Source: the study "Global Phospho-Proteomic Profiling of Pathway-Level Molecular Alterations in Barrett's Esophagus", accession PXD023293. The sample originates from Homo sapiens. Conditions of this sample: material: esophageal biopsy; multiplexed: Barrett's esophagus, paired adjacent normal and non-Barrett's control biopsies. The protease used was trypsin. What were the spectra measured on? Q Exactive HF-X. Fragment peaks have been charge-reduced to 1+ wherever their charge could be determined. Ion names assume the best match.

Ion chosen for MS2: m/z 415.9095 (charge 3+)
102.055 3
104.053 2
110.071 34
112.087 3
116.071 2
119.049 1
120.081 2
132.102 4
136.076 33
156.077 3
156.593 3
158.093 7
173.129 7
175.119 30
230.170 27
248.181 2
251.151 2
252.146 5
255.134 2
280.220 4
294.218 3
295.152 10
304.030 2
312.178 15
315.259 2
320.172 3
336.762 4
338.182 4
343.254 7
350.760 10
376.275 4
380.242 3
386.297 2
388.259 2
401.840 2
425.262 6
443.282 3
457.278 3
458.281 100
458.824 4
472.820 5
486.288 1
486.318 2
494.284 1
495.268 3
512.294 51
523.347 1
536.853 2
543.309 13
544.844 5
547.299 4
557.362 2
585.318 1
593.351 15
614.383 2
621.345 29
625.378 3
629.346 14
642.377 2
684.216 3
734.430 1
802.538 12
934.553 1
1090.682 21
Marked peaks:
y(1) 175.119
y(2) 312.178
y(2)^2 156.593
y(3) 425.262
y(4) 512.294
y(5) 625.378
b(1) 343.254
b(2) 458.281
b(3) 621.345
b(4) 734.430
b(6) 934.553
y(1)-NH3 158.093
y(2)-NH3 295.152
y(4)-H2O 494.284
y(4)-NH3 495.268
a(1) 315.259
a(3) 593.351
int LH 251.151
int SLH-H2O 320.172
int SLH 338.182
immonium H 110.071
immonium R-NH3 112.087
immonium Y 136.076
tag ion 230.170
Candidates:
1. [TMT6plex]-LDYISLHR (very high)
Mods: a TMT 6/10/11-plex tag on the N-terminus; Theoretical neutral mass: 1244.7080 Da; Mass error: -1.1 ppm; Explained intensity: 70%; Bonds covered: 7 of 7; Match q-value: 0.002; Observed mass: 1244.707 Da; Order not fixed by the main ion series: none